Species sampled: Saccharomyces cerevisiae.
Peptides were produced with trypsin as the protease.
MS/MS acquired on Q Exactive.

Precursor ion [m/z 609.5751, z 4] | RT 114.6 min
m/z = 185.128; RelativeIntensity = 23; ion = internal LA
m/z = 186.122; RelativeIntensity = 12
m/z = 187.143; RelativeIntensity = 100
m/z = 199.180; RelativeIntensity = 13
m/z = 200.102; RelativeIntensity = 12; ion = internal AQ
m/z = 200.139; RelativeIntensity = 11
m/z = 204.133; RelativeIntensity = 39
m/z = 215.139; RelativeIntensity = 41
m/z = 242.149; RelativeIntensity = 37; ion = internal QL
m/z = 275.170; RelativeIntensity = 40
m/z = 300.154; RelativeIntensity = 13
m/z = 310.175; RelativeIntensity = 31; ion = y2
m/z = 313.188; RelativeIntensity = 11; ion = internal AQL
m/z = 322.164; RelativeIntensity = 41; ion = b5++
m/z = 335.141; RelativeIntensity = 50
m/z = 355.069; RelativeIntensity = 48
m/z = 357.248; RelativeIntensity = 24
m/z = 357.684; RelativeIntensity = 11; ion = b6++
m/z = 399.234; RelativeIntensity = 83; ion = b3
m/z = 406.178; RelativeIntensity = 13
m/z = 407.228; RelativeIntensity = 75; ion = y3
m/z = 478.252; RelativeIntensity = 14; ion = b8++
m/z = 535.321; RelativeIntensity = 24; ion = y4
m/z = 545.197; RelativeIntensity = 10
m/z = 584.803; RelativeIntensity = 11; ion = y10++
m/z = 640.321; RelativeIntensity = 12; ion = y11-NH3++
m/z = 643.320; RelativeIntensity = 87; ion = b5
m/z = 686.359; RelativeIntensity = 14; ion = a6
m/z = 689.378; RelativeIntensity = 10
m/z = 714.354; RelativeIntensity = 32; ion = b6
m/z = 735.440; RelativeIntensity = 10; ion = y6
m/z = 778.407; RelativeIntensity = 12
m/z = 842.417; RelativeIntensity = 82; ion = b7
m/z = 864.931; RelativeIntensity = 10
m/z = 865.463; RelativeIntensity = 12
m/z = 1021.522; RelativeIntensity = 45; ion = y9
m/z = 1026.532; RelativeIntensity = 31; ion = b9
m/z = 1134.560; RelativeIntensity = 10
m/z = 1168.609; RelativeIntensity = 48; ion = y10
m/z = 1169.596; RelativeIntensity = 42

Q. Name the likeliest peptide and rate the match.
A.
  RLEPM[Oxidation]AQLAIQFGNDSIKPYK - 99%

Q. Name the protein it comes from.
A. NADPH-dependent 1-acyldihydroxyacetone phosphate reductase (AYR1, P40471), residues 42 to 62.

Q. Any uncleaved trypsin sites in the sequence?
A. Missed cleavage count: 1; located after R1.

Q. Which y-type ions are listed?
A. y2, y3, y4, y6, y9 and y10.

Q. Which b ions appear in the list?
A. b3, b5, b6, b7, b8 and b9.